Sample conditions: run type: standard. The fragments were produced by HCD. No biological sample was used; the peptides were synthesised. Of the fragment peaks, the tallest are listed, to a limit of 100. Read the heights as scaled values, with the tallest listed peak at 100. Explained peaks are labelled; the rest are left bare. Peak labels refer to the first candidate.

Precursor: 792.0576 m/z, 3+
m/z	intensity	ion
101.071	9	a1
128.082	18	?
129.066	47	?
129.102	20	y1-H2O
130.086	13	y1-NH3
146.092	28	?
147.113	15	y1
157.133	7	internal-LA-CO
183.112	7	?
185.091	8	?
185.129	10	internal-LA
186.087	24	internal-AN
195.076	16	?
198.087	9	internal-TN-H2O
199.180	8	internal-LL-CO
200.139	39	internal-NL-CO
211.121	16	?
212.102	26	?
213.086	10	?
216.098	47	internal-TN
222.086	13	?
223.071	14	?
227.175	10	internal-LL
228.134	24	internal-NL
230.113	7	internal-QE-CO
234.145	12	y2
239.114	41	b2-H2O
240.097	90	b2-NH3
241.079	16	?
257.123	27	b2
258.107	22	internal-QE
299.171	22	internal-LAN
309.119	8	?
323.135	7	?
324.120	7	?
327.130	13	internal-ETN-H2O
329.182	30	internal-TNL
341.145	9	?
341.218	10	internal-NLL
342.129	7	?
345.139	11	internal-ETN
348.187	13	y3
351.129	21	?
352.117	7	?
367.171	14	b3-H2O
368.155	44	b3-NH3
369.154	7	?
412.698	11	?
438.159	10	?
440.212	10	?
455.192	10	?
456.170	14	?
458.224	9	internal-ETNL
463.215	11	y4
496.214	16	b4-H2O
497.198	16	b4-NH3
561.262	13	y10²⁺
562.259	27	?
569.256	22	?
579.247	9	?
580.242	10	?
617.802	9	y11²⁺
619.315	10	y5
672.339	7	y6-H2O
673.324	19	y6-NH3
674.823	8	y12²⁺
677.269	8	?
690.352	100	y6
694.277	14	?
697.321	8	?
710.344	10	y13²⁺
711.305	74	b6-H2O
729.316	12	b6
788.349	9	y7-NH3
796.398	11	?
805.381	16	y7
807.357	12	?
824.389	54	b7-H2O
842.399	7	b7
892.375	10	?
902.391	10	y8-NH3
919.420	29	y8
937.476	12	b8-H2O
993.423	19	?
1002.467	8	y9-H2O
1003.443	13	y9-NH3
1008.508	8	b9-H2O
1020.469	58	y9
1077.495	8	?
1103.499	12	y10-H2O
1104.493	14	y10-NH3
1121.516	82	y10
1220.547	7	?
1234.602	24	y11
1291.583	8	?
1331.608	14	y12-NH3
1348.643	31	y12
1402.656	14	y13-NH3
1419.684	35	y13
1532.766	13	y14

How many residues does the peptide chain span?
21 amino acid residues.

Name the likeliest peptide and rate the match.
{"QQQETNLLANLTTNDARDNSK": "99%"}